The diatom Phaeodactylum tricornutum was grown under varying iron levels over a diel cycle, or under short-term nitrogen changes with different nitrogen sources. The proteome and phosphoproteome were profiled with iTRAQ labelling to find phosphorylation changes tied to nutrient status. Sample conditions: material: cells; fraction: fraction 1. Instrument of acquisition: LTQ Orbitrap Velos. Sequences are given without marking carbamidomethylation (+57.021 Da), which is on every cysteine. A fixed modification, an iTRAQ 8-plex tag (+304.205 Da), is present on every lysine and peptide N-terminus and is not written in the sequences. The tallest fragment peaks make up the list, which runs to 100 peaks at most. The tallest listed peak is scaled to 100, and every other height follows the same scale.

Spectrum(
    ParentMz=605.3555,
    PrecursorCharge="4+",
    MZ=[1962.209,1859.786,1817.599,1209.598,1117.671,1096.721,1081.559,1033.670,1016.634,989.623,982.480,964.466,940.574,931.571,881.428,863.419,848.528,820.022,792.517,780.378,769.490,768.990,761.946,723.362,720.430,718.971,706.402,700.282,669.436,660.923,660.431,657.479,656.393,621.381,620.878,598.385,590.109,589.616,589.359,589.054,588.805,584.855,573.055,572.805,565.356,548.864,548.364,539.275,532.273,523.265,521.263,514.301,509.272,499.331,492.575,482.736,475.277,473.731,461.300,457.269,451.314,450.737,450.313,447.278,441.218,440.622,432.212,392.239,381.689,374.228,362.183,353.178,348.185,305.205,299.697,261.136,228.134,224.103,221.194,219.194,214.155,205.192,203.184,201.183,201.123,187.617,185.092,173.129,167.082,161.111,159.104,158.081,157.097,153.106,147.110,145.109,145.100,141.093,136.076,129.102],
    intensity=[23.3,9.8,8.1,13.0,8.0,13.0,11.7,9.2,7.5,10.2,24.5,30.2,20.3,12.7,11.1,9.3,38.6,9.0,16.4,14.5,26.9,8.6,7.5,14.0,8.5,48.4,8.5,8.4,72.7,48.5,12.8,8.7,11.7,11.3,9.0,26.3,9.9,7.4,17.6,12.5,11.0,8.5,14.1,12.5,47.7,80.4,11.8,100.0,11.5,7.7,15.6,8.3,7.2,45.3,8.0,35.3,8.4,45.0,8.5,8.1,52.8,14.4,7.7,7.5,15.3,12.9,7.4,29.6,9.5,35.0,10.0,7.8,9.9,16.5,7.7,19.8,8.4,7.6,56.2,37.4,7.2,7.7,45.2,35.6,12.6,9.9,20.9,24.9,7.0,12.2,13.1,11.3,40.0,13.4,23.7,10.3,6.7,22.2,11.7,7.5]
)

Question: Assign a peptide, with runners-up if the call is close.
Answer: SM(ox)PSGTTVQIVKNK
Conf.: almost certain

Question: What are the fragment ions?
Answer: 539.275 = b2 | 548.864 = y4^2+ | 669.436 = y6^2+ | 451.314 = y1 | 660.923 = y6-NH3^2+ | 718.971 = y7^2+ | 565.356 = y2 | 499.331 = y3^2+ | 157.097 = internal PS-CO | 848.528 = y10^2+ | 964.466 = b7-H2O | 392.239 = b1 | 769.490 = y8^2+ | 173.129 = internal TV-CO | 982.480 = b7 | 185.092 = internal PS | 940.574 = y12^2+ | 589.359 = prec-CH4SO^4+ | 305.205 = intact tag | 521.263 = b2-H2O | 780.378 = b5 | 723.362 = b4 | 1096.721 = y4 | 1209.598 = b9 | 931.571 = y12-H2O^2+ | 201.123 = internal TV | 1081.559 = b8 | 881.428 = b6 | 863.419 = b6-H2O | 820.022 = y9^2+ | 228.134 = internal VQ | 475.277 = b2-CH4SO | 589.616 = prec-CH4SO^4+ isotope | 167.082 = internal PS-H2O

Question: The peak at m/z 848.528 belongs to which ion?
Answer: The peak at m/z 848.528 comes from y10^2+, that is, the last 10 residues (GTTVQIVKNK), charge 2+.